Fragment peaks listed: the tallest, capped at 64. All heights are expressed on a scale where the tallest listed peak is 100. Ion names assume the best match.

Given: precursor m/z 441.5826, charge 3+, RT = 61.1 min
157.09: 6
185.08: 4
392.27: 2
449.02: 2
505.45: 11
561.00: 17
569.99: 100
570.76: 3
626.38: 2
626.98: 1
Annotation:
- 449.02: y7^2
- 505.45: y8^2
- 569.99: y9^2
- 185.08: b2
- 561.00: y9-18^2
- 157.09: a2
Sequence: AIELLLEHQEK
Confidence: 0.99
Also possible: nothing close
PTMs: none
Molecular formula: C59H99N15O19
Calculated mass: 1321.7242 Da
Precursor mass error: +1.4 ppm
Share of listed intensity explained: 94%
Cleavages seen: 3 of 10
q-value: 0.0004
Protein: Asparagine--tRNA ligase (asnS, Q600N9)
Location: 298-308
Measured neutral mass: 1321.726 Da
Stretches of unproven order: A1-I2, L5-K11

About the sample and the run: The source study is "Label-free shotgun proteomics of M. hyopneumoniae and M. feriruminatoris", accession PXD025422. Species listed for the study: Mesomycoplasma hyopneumoniae 232 and Mycoplasma feriruminatoris. Digestion was done with trypsin. Fragment spectra were generated by CID and measured on LTQ Orbitrap Velos. Fragments were measured at unit resolution, so match them within 0.5 m/z.